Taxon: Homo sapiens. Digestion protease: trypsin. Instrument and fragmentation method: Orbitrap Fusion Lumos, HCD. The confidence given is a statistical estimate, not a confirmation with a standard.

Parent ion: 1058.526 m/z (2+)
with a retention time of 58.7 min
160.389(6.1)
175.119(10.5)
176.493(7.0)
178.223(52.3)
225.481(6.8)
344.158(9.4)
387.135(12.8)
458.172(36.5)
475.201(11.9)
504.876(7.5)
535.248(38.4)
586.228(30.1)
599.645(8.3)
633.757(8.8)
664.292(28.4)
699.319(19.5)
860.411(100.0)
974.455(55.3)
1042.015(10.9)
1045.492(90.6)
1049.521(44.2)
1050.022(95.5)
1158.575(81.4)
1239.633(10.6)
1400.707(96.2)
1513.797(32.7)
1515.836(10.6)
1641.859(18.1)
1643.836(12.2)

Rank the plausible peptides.
  QMSGAQIK(gg)IANPVEGSTDR (almost certain)

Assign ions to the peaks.
  860.411 y8
  1400.707 y12
  1050.022 prec-NH3²⁺
  1045.492 y10
  1158.575 y11
  974.455 y9
  1049.521 prec-H2O²⁺
  535.248 y5
  458.172 b5-NH3
  1513.797 y13
  586.228 b6-NH3
  664.292 y6
  699.319 b7-NH3
  1641.859 y14
  387.135 b4-NH3
  475.201 b5
  175.119 y1
  344.158 SGAQ internal

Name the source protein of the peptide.
Poly(rC)-binding protein 2 (PCBP2, Q15366), residues 315 to 333.

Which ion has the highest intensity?
m/z: 860.411 | Ion: y8 | Description: the last 8 residues (PVEGSTDR), charge 1+

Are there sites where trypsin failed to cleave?
Missed sites: 0.